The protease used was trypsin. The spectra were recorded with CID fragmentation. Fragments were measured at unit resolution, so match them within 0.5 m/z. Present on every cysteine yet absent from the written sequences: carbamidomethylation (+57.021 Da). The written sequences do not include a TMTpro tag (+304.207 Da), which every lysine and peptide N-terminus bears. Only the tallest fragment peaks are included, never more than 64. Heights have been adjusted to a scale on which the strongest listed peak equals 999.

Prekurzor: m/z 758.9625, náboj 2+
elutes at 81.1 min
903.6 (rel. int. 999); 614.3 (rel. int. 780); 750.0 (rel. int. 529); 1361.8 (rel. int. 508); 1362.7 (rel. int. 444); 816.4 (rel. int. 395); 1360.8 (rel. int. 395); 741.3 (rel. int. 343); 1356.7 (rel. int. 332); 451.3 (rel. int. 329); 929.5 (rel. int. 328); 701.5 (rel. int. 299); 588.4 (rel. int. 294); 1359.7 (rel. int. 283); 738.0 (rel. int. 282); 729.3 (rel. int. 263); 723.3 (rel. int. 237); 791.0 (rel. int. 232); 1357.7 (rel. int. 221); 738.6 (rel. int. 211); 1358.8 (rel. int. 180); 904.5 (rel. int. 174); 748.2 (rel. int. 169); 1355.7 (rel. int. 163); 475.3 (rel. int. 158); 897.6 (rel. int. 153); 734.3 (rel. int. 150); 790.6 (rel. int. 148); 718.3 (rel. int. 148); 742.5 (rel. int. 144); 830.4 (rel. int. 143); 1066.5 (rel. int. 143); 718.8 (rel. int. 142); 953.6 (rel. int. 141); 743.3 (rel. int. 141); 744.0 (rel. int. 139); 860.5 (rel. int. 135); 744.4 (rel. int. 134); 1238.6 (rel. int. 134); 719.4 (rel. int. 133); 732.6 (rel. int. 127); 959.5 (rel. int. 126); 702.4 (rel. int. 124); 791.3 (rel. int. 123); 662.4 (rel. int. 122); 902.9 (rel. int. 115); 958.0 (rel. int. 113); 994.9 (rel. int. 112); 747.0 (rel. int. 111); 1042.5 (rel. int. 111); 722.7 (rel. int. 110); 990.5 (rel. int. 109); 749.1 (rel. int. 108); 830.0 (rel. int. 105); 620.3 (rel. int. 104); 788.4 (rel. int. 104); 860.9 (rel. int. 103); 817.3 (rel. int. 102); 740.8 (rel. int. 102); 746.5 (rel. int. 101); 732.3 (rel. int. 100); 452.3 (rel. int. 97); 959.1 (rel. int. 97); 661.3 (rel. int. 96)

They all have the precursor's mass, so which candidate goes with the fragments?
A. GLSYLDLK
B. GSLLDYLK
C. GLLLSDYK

Result: C, GLLLSDYK. Looking at matched b and y ions, we get 5 for A, 4 for B and 12 for C.

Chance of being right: 99%
Peak identities:
451.3  y1
614.3  y2
729.3  y3
816.4  y4
929.5  y5
1042.5  y6
475.3  b2
588.4  b3
701.5  b4
788.4  b5
903.6  b6
1066.5  b7
750.0  precursor-H2O²⁺
452.3  y1 13C
702.4  b4 13C
817.3  y4 13C
904.5  b6 13C